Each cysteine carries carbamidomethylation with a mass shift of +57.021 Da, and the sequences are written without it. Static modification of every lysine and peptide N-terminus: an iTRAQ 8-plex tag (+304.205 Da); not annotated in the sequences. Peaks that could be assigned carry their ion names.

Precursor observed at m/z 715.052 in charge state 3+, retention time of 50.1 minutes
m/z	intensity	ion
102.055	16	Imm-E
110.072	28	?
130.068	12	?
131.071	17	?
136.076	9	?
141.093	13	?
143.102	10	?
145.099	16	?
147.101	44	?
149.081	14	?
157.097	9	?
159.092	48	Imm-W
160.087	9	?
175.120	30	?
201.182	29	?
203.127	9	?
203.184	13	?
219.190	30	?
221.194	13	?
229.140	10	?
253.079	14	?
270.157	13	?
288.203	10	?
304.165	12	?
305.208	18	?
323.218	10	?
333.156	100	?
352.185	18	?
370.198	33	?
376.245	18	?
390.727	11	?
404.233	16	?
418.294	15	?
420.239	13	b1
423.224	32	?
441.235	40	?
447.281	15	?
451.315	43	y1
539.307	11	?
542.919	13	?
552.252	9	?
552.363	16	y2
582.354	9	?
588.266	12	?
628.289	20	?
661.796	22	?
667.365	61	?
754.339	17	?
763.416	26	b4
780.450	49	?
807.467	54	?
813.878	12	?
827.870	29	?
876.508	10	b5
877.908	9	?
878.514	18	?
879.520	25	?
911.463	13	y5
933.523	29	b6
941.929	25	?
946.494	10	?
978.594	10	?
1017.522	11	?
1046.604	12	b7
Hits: {"DLTELGLWDDETK": 0.99}
PTMs: only the fixed ones
Chemical formula: C81[13C]14H151N21[15N]2O32
Monoisotopic mass: 2142.1306 Da
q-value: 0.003
Protein: Ribonucleoside-diphosphate reductase (C7M84_019411, A0A3R7NNT8)
Protein positions: 655-667
Measured neutral mass: 2142.134 Da

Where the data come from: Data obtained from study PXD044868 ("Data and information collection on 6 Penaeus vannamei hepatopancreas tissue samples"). Material from Penaeus vannamei was analysed. Conditions of this sample: material: hepatopancreas; treatment: white spot syndrome virus infection; time: 12 h post infection. The digesting enzyme was trypsin. Spectrometer: Q Exactive HF.